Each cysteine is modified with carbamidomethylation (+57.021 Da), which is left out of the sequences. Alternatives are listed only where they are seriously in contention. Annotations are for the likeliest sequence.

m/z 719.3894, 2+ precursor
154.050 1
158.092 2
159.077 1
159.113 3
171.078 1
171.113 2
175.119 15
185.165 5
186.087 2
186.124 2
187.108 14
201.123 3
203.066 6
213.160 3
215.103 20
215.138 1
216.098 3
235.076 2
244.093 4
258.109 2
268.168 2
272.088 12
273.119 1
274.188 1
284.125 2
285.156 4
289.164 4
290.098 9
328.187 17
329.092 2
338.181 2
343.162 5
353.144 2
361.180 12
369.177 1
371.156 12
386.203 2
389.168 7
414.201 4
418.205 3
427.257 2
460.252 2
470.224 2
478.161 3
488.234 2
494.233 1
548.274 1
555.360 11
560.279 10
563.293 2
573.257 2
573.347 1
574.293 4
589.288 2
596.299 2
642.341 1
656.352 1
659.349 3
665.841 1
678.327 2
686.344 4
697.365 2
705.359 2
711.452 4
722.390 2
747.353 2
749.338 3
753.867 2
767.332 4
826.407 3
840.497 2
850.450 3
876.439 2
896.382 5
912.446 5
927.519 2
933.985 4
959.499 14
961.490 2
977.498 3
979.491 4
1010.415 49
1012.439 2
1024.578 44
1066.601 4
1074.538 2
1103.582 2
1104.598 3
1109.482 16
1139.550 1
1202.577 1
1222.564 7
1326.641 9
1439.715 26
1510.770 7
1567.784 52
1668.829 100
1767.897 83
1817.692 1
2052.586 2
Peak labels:
- y(1), 175.119
- y(2), 274.188
- y(5), 555.360
- y(7), 711.452
- y(8), 840.497
- y(9), 927.519
- y(10), 1024.578
- b(2), 171.113
- b(3), 285.156
- b(4), 414.201
- y(1)-17, 158.092
- a(4), 386.203
Assignment: LGNEPSEGVPALVR, 0.90
Modified residues: none | Formula: C62H104N18O21 | Theoretical neutral mass: 1436.7623 Da | Mass error: +1.3 ppm | Matched intensity: 12% | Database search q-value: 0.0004 | Precursor neutral mass: 1436.764 Da | Stretches of unproven order: L1-G2, G8-V9, P10-L12

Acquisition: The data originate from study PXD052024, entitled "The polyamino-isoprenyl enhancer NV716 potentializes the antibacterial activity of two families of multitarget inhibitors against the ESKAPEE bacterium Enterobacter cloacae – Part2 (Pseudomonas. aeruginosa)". Source organism: Pseudomonas aeruginosa BWHPSA046. Experimental condition: strain: PAO1; material: total cell lysate; extract: streptavidin enrichment of desthiobiotin-clicked proteins. Digestion: trypsin. The data come from Q Exactive Plus. The peak lists were processed by MaxQuant, which moves fragments of known charge to their 1+ m/z.